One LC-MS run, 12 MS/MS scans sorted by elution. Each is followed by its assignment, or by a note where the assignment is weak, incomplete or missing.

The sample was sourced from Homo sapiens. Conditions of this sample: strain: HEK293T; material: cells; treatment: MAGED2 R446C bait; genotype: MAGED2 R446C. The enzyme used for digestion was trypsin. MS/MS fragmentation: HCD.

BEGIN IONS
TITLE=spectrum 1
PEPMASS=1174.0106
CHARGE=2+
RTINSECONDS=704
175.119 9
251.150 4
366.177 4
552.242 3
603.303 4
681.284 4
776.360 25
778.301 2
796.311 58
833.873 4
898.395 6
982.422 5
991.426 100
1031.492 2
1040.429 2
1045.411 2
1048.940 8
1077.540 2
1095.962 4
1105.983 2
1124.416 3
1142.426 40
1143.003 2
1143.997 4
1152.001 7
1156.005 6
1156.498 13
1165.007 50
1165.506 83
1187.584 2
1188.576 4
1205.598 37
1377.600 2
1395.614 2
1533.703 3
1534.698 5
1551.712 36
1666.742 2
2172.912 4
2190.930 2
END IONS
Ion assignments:
mz,ion
175.119,y1
1077.540,y11
1205.598,y12
603.303,y12(2+)
1551.712,y16
776.360,y16(2+)
1666.742,y17
833.873,y17(2+)
898.395,y18(2+)
991.426,y20(2+)
1048.940,y21(2+)
251.150,b2
366.177,b3
552.242,b5
681.284,b6
796.311,b7
1142.426,b11
2172.912,b22
1187.584,y12-H2O
1188.576,y12-NH3
1533.703,y16-H2O
1534.698,y16-NH3
982.422,y20-H2O(2+)
1040.429,y21-NH3(2+)
778.301,b7-H2O
1124.416,b11-H2O
1165.007,precursor-H2O(2+)
1165.506,precursor-NH3(2+)
Likeliest peptide: HLDGEEDGSSDQSQASGTTGGRR
Conf.: probable
Alternatives: none found
Theoretical neutral mass: 2346.0068 Da
Precursor mass error: -0.1 ppm

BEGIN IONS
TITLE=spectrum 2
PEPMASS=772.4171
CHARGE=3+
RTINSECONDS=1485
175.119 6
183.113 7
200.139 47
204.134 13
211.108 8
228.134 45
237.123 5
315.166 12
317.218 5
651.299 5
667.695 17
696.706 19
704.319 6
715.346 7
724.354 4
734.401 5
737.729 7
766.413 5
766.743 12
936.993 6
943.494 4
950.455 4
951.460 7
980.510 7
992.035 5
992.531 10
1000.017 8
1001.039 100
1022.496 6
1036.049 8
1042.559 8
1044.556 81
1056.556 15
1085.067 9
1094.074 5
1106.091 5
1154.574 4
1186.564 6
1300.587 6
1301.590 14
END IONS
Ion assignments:
mz,ion
204.134,y2
317.218,y3
1001.039,y19(2+)
667.695,y19(3+)
1044.556,y20(2+)
696.706,y20(3+)
734.401,y21(3+)
228.134,b2
315.166,b3
1000.017,b19(2+)
1056.556,b20(2+)
1085.067,b21(2+)
992.035,y19-H2O(2+)
992.531,y19-NH3(2+)
1036.049,y20-NH3(2+)
211.108,b2-NH3
715.346,b7-H2O
200.139,a2
766.413,precursor-H2O(3+)
766.743,precursor-NH3(3+)
Likeliest peptide: NLSPSFSRPASTIARPNMALGK
Conf.: possible
Alternatives: none found

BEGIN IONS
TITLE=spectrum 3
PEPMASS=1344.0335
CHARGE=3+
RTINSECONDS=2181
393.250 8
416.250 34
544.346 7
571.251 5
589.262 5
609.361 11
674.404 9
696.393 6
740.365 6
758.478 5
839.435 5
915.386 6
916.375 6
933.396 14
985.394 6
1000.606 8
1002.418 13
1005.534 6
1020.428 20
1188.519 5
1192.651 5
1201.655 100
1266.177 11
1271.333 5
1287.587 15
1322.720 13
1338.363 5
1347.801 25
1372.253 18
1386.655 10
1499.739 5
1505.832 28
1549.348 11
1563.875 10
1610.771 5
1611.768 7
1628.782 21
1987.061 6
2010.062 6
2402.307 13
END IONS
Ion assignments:
mz,ion
416.250,y4
544.346,y5
758.478,y7
1000.606,y9
1347.801,y12
674.404,y12(2+)
1563.875,y14
2010.062,y18
1005.534,y18(2+)
2402.307,y22
1201.655,y22(2+)
1266.177,y23(2+)
1322.720,y24(2+)
1372.253,y25(2+)
1505.832,y28(2+)
1549.348,y29(2+)
1271.333,y36(3+)
589.262,b6
933.396,b9
1020.428,b10
1188.519,b12
1287.587,b13
1386.655,b14
1499.739,b15
1628.782,b16
1192.651,y22-H2O(2+)
571.251,b6-H2O
915.386,b9-H2O
916.375,b9-NH3
1002.418,b10-H2O
1610.771,b16-H2O
1611.768,b16-NH3
1338.363,precursor-NH3(3+)
393.250,int PPVV
609.361,int PAVVLE
Likeliest peptide: AFGPSETNESPAVVLEPPVVSMEVSEPHILETLKPATK
Conf.: probable
Alternatives: none found
Theoretical neutral mass: 4029.0657 Da
Precursor mass error: +3.2 ppm

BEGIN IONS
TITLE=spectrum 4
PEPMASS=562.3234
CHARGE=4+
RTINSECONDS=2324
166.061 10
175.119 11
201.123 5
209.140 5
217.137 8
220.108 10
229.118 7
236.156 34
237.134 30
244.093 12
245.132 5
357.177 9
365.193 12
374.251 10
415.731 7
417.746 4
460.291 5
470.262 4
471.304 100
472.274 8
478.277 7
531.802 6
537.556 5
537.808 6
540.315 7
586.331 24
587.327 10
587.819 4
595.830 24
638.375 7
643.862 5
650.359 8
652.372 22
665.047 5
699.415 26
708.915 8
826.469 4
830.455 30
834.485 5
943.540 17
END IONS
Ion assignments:
mz,ion
175.119,y1
374.251,y3
471.304,y4
236.156,y4(2+)
586.331,y5
699.415,y6
830.455,y7
415.731,y7(2+)
943.540,y8
472.274,y8(2+)
650.359,y11(2+)
537.556,y18(4+)
237.134,b2
365.193,b3
478.277,b4
834.485,b7
417.746,b7(2+)
531.802,b9(2+)
595.830,b10(2+)
652.372,b11(2+)
708.915,b12(2+)
643.862,b11-NH3(2+)
209.140,a2
201.123,int DL-CO
217.137,int LM-CO
229.118,int DL
244.093,int DQ
245.132,int LM
357.177,int LDQ
470.262,int LLDQ
537.808,y18(4+)+i
Likeliest peptide: VHQLKDLLDQILMLDPAKR
Conf.: confident
Alternatives: none found
Theoretical neutral mass: 2245.2617 Da
Precursor mass error: +1.3 ppm

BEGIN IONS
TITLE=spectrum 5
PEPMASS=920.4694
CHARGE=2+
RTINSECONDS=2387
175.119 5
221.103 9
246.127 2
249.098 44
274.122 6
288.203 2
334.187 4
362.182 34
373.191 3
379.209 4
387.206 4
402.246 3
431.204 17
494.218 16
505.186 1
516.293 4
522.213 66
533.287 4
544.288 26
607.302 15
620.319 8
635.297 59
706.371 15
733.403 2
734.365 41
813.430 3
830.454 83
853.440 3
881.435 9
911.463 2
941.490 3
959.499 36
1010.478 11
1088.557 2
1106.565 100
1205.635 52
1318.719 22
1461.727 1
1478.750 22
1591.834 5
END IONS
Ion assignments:
mz,ion
175.119,y1
288.203,y2
402.246,y3
533.287,y4
620.319,y5
733.403,y6
830.454,y7
959.499,y8
1106.565,y9
1205.635,y10
1318.719,y11
1478.750,y12
1591.834,y13
249.098,b2
362.182,b3
522.213,b4
635.297,b5
734.365,b6
881.435,b7
1010.478,b8
813.430,y7-NH3
941.490,y8-H2O
1088.557,y9-H2O
1461.727,y12-NH3
505.186,b4-NH3
221.103,a2
334.187,a3
494.218,a4
607.302,a5
706.371,a6
853.440,a7
911.463,precursor-H2O(2+)
246.127,int LC[Carbamidomethyl]-CO
274.122,int LC[Carbamidomethyl]
373.191,int C[Carbamidomethyl]LV
387.206,int LC[Carbamidomethyl]L
Likeliest peptide: [Gln->pyro-Glu]-QHLC[Carbamidomethyl]LVFEPLSMNLR
Conf.: confident
Alternatives: none found
Theoretical neutral mass: 1838.9171 Da
Precursor mass error: +3.9 ppm

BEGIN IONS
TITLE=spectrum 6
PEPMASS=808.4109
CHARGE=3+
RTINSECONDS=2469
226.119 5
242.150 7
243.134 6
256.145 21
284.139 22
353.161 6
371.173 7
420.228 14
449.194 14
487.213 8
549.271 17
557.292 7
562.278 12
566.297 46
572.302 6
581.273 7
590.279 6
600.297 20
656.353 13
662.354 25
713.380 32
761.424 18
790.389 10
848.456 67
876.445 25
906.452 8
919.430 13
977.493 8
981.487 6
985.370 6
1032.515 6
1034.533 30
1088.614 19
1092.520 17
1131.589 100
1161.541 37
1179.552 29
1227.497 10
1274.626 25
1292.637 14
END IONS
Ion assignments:
mz,ion
420.228,y3
549.271,y4
662.354,y5
761.424,y6
848.456,y7
1034.533,y8
1131.589,y9
566.297,y9(2+)
487.213,b4
600.297,b5
713.380,b6
876.445,b7
977.493,b8
1092.520,b9
1179.552,b10
590.279,b10(2+)
1292.637,b11
557.292,y9-H2O(2+)
1161.541,b10-H2O
581.273,b10-H2O(2+)
1274.626,b11-H2O
572.302,a5
243.134,int LE
256.145,int PW-CO
284.139,int PW
353.161,int PWS-H2O
371.173,int PWS
Likeliest peptide: MFAHLLYTDSLPWSVLEC[Carbamidomethyl]IK
Conf.: confident
Alternatives: none found
Theoretical neutral mass: 2422.2065 Da
Precursor mass error: +1.8 ppm

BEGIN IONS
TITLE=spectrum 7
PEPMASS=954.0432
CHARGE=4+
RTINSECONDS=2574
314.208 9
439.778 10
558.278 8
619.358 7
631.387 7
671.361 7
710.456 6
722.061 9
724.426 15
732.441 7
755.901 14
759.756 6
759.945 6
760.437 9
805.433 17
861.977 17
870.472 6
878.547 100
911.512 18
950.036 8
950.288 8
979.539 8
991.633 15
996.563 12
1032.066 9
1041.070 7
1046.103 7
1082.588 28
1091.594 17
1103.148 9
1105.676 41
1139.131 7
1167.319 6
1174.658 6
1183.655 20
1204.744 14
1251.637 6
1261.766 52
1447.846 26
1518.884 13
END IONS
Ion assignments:
mz,ion
710.456,y6
878.547,y8
439.778,y8(2+)
991.633,y9
1105.676,y10
1204.744,y11
1261.766,y12
631.387,y12(2+)
1447.846,y13
724.426,y13(2+)
1518.884,y14
759.945,y14(2+)
996.563,y19(2+)
1046.103,y20(2+)
1167.319,y32(3+)
314.208,b3
558.278,b5
671.361,b6
755.901,b13(2+)
805.433,b14(2+)
861.977,b15(2+)
911.512,b16(2+)
1041.070,b19(2+)
1091.594,b20(2+)
1183.655,b22(2+)
870.472,b24(3+)
1251.637,b11-H2O
1032.066,b19-H2O(2+)
1082.588,b20-H2O(2+)
1139.131,b21-H2O(2+)
1174.658,b22-H2O(2+)
619.358,int PAHTVI
Likeliest peptide: TLVEDLFADKHIQVLVSTATLAWGVNLPAHTVIIK
Conf.: confident
Alternatives: none found
Theoretical neutral mass: 3812.1240 Da
Precursor mass error: +5.2 ppm

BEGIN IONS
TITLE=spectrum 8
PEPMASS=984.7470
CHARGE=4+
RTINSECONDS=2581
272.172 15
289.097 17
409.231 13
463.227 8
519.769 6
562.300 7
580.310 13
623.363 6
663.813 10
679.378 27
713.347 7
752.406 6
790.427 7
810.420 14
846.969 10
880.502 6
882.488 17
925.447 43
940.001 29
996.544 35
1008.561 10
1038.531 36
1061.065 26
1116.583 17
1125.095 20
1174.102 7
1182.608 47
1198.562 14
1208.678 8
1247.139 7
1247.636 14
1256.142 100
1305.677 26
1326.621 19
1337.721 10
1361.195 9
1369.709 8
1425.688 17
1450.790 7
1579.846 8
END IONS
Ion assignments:
mz,ion
272.172,y2
409.231,y3
623.363,y5
752.406,y6
880.502,y7
1008.561,y8
1208.678,y10
1337.721,y11
1579.846,y13
790.427,y13(2+)
846.969,y14(2+)
882.488,y15(2+)
940.001,y16(2+)
996.544,y17(2+)
1061.065,y18(2+)
1125.095,y19(2+)
1182.608,y20(2+)
1256.142,y21(2+)
1305.677,y22(2+)
1369.709,y23(2+)
580.310,b5
679.378,b6
810.420,b7
925.447,b8
463.227,b8(2+)
1038.531,b9
519.769,b9(2+)
1198.562,b10
1326.621,b11
663.813,b11(2+)
1425.688,b12
713.347,b12(2+)
1116.583,y19-NH3(2+)
1174.102,y20-NH3(2+)
1247.139,y21-H2O(2+)
1247.636,y21-NH3(2+)
1361.195,y23-NH3(2+)
562.300,b5-H2O
289.097,int C[Carbamidomethyl]Q
Likeliest peptide: IHESIVMDLC[Carbamidomethyl]QVFDQELDALEIETVQKETIHPR
Conf.: confident
Alternatives: none found
Theoretical neutral mass: 3934.9445 Da
Precursor mass error: +3.7 ppm

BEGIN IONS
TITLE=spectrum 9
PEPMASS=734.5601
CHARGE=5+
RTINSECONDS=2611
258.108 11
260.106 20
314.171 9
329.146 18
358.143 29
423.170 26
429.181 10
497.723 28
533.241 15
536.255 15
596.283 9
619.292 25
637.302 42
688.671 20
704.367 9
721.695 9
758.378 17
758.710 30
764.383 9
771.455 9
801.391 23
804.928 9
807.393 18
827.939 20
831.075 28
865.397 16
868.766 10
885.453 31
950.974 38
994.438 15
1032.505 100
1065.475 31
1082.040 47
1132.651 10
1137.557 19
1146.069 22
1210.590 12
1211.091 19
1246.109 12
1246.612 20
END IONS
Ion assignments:
mz,ion
827.939,y12(2+)
885.453,y13(2+)
950.974,y14(2+)
1032.505,y15(2+)
688.671,y15(3+)
1082.040,y16(2+)
721.695,y16(3+)
1146.069,y17(2+)
764.383,y17(3+)
1210.590,y18(2+)
807.393,y18(3+)
1246.109,y19(2+)
831.075,y19(3+)
868.766,y20(3+)
260.106,b2
423.170,b3
536.255,b4
637.302,b5
865.397,b7
994.438,b8
1065.475,b9
1137.557,y17-NH3(2+)
619.292,b5-H2O
258.108,int EQ
314.171,int EAL
329.146,int AEQ
358.143,int PME
429.181,int PMEA
1211.091,y18(2+)+i
1246.612,y19(2+)+i
Likeliest peptide: C[Carbamidomethyl]VYITPMEALAEQVYMDWYEKFQDRLNKK
Conf.: confident
Alternatives: none found
Theoretical neutral mass: 3667.7513 Da
Precursor mass error: +3.5 ppm

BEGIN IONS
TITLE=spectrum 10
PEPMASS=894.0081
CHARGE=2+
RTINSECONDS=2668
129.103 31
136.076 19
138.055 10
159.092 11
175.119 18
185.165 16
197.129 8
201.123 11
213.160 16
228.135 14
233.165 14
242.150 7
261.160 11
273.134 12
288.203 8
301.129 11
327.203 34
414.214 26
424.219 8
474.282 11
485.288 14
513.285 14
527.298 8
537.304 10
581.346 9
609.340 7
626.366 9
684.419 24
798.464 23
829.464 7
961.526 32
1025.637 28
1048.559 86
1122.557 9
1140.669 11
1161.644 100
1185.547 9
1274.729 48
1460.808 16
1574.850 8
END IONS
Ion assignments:
mz,ion
175.119,y1
288.203,y2
474.282,y3
684.419,y5
798.464,y6
961.526,y7
1048.559,y8
1161.644,y9
1274.729,y10
1460.808,y11
1574.850,y12
213.160,b2
327.203,b3
513.285,b4
626.366,b5
609.340,b5-NH3
185.165,a2
485.288,a4
201.123,int LS
228.135,int LN
273.134,int NW-CO
301.129,int NW
414.214,int LNW
527.298,int LNWL
136.076,immonium Y
159.092,immonium W
Likeliest peptide: VLNWLLSYNPLWLR
Conf.: confident
Alternatives: none found
Theoretical neutral mass: 1785.9930 Da
Precursor mass error: +4.8 ppm

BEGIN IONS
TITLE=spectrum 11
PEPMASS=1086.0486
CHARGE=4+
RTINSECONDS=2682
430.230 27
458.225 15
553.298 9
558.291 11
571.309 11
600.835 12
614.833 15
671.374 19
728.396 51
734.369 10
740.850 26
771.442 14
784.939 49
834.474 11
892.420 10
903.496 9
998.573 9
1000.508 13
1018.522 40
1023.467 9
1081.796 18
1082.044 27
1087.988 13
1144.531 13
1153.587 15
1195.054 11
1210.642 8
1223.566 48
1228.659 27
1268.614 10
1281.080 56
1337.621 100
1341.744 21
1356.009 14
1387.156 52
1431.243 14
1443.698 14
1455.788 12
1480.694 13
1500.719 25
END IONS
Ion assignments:
mz,ion
734.369,y6
1153.587,y9
1268.614,y10
1480.694,y12
740.850,y12(2+)
1023.467,y16(2+)
1087.988,y17(2+)
1144.531,y18(2+)
1195.054,y19(2+)
1223.566,y20(2+)
1281.080,y21(2+)
1337.621,y22(2+)
1387.156,y23(2+)
1443.698,y24(2+)
1500.719,y25(2+)
458.225,b5
571.309,b6
903.496,b9
1018.522,b10
558.291,b11(2+)
1228.659,b12
614.833,b12(2+)
1341.744,b13
671.374,b13(2+)
1455.788,b14
728.396,b14(2+)
784.939,b15(2+)
834.474,b16(2+)
1431.243,b26(2+)
1356.009,b36(3+)
553.298,b6-H2O
1000.508,b10-H2O
1210.642,b12-H2O
430.230,a5
1081.796,precursor-NH3(4+)
1082.044,precursor-NH3(4+)+i
Likeliest peptide: EASGILKGFDPLLNLVLDGTIEYMRDPDDQYKLTEDTR
Conf.: confident
Alternatives: none found
Theoretical neutral mass: 4340.1522 Da
Precursor mass error: +3.0 ppm

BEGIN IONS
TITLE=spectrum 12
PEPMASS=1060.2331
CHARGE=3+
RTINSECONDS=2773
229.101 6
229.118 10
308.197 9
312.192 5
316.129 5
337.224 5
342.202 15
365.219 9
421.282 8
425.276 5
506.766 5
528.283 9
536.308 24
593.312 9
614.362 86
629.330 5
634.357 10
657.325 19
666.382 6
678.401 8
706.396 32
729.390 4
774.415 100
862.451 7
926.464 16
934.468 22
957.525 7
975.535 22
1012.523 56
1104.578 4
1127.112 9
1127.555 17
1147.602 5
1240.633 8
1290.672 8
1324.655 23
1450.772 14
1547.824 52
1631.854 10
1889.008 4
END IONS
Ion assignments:
mz,ion
614.362,y6
729.390,y7
1012.523,y9
506.766,y9(2+)
1127.555,y10
1240.633,y11
1450.772,y13
1547.824,y14
774.415,y14(2+)
1889.008,y17
1127.112,y21(2+)
229.118,b2
342.202,b3
528.283,b4
657.325,b5
926.464,b8
1290.672,b12
1631.854,b15
629.330,a5
229.101,int PM
308.197,int PLP
316.129,int WE
365.219,int PGPL
421.282,int LPPL
536.308,int PPLID
593.312,int PGPLPM
Likeliest peptide: DLLWEPATPGPLPMLPPLIDPWDPGLTAR
Conf.: probable
Alternatives: none found
Theoretical neutral mass: 3177.6573 Da
Precursor mass error: +6.3 ppm